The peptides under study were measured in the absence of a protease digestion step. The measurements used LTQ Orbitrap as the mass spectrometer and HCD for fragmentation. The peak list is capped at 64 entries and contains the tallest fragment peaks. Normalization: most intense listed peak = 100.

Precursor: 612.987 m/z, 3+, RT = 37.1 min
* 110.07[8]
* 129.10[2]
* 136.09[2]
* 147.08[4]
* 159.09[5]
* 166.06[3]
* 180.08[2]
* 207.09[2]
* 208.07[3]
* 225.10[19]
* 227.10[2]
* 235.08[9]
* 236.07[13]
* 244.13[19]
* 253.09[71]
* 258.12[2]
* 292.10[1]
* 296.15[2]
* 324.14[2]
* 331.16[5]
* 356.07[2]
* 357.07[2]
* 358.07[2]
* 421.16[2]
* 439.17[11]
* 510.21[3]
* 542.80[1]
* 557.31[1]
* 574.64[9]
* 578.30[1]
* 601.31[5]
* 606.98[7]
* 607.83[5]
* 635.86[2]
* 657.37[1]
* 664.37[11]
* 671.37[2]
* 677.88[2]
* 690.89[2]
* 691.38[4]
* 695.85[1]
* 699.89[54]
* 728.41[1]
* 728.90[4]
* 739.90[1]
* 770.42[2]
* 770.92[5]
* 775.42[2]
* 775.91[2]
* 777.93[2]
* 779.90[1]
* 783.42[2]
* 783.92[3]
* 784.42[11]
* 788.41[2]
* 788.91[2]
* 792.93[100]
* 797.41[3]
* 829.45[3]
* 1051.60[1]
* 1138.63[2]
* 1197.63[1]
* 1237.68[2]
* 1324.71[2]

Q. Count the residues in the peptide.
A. 16 amino acid residues.

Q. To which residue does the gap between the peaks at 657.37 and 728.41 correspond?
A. The step is 71.04; alanine (A) has residue mass 71.04 and matches it.

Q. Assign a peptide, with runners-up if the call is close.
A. DHWALTQRTARAVSPQ
ID confidence: 99%

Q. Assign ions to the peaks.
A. 147.08 is y1, 244.13 is y2, 331.16 is y3, 657.37 is y6, 728.41 is y7, 829.45 is y8, 557.31 is y10++, 607.83 is y11++, 664.37 is y12++, 699.89 is y13++, 792.93 is y14++, 574.64 is y15+++, 253.09 is b2, 439.17 is b3, 510.21 is b4, 797.41 is b14++, 227.10 is y2-NH3, 1197.63 is y11-NH3, 690.89 is y13-H2O++, 691.38 is y13-NH3++, 783.92 is y14-H2O++, 784.42 is y14-NH3++, 235.08 is b2-H2O, 421.16 is b3-H2O, 695.85 is b12-NH3++, 788.41 is b14-H2O++, 788.91 is b14-NH3++, 225.10 is a2, 606.98 is prec-H2O+++, 258.12 is internal WA, 296.15 is internal HW-CO, 324.14 is internal HW, 110.07 is immonium H, 159.09 is immonium W